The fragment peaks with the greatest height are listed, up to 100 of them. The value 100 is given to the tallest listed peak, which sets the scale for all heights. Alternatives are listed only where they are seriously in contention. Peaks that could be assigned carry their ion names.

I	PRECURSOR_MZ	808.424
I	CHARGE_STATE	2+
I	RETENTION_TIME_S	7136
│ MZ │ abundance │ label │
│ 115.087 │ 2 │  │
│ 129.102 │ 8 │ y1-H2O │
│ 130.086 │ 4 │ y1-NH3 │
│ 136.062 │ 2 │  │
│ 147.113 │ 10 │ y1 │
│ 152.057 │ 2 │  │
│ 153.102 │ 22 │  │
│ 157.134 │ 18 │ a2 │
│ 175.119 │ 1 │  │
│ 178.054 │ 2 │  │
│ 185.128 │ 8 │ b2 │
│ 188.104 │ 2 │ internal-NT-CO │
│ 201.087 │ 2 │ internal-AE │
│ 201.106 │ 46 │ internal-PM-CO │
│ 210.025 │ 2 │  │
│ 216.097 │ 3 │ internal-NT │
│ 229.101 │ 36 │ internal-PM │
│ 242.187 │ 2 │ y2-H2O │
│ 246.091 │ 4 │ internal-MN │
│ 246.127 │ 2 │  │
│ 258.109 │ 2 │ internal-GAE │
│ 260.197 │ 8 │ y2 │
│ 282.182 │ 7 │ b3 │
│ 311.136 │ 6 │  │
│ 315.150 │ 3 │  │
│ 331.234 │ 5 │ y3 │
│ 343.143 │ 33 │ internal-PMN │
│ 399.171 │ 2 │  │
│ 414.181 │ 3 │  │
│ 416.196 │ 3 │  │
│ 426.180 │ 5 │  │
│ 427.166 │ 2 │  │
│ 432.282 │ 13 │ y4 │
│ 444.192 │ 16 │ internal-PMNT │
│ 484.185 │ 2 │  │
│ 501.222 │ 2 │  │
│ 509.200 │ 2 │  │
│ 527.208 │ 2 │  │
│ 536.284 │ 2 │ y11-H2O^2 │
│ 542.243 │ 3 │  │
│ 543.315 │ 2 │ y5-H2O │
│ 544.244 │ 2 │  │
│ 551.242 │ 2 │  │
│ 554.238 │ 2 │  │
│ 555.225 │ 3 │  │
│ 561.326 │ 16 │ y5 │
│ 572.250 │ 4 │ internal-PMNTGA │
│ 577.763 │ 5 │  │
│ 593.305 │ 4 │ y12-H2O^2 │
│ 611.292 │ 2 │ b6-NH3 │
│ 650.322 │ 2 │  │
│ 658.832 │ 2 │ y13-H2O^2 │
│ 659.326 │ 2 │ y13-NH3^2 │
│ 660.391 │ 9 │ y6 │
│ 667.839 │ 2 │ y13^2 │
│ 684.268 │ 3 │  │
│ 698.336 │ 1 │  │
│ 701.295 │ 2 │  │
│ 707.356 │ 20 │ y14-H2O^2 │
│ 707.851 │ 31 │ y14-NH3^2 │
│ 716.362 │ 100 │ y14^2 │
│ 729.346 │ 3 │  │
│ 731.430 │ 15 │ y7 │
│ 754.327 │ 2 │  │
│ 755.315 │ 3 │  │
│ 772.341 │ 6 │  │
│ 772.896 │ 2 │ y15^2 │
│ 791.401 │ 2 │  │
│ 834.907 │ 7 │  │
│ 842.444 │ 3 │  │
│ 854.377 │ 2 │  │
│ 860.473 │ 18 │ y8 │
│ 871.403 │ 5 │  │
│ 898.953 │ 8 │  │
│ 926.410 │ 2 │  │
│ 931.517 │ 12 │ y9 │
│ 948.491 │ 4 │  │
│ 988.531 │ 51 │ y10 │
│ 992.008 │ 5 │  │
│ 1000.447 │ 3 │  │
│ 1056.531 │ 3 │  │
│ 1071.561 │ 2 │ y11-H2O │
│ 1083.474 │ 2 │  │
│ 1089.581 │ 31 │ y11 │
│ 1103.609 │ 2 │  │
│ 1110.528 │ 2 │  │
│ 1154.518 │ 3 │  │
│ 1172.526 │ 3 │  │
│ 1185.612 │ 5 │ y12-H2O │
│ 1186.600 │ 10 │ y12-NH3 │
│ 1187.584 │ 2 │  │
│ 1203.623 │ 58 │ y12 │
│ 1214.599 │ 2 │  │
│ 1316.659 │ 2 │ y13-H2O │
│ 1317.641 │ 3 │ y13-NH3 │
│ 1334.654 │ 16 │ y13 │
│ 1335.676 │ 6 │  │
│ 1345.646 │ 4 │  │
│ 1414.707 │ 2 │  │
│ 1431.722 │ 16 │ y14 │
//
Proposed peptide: ALPMNTGAEAVETALK - 0.99
Theoretical neutral mass: 1614.8287 Da; Bond coverage: 15 of 15; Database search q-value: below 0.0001; Protein match: Ornithine aminotransferase 2 (rocD2, P60297); Neutral mass: 1614.833 Da; Order not shown by the fragments: none

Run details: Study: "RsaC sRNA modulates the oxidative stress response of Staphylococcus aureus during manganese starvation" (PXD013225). The sample was obtained from Staphylococcus aureus. Experimental condition: material: cytoplasmic proteins; method: label-free nanoLC-MS/MS. Proteolytic enzyme: trypsin.